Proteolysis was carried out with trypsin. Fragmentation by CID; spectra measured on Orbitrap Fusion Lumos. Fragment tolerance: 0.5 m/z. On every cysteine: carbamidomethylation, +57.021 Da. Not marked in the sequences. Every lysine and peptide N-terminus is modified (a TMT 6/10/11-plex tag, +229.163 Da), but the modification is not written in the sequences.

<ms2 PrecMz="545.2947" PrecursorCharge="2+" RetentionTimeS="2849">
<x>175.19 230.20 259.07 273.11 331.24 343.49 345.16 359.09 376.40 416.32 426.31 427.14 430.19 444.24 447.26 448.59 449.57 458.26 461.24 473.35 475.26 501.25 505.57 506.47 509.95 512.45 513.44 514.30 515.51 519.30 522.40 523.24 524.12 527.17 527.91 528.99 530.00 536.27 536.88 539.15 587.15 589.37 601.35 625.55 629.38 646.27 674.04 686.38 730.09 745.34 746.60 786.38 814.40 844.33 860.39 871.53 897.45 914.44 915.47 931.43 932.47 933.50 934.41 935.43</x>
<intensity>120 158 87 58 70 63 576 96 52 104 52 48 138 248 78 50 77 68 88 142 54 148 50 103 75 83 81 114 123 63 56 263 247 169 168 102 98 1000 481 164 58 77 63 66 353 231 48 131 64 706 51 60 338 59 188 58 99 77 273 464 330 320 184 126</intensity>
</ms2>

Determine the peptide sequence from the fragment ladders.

For the precursor at m/z 545.2947 in charge state 2+, the neutral mass is 1088.575 Da.

Here is the y series, read from the C-terminus and starting from water plus a proton (19.018):
y1 175.19: +156.17 = R
y? 461.24: +286.05 = an open gap
y? 589.37: +128.13 = Q
y? 646.27: +56.90 = G
y? 745.34: +99.07 = V
Intact peptide (MH+) less the final y ion: 344.24 = D with the terminal +229.16

b series (read from the N-terminus; start 1.007, a proton):
b1 345.16: +344.15 = D with the terminal +229.16
b2 444.24: +99.08 = V
b3 501.25: +57.01 = G
b4 629.38: +128.13 = Q
b5 686.38: +57.00 = G
b6 814.40: +128.02 = Q
b7 915.47: +101.07 = T
Last b ion to whole peptide (MH+, less water): 156.10 = R

DVGQGQTR is the matched peptide, and its calculated mass is 1088.578 Da.

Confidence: 0.99
Explained peaks: 536.27 parent-H2O++, 745.34 y7+, 345.16 b1+, 629.38 b4+, 814.40 b6+, 915.47 b7+, 444.24 b2+, 646.27 y6+, 501.25 b3+, 473.35 a3+, 686.38 b5+, 175.19 y1+, 416.32 a2+, 897.45 b7-H2O+, 461.24 y4+, 259.07 y2-NH3+, 589.37 y5+, 601.35 a4+, 786.38 a6+, 426.31 b2-H2O+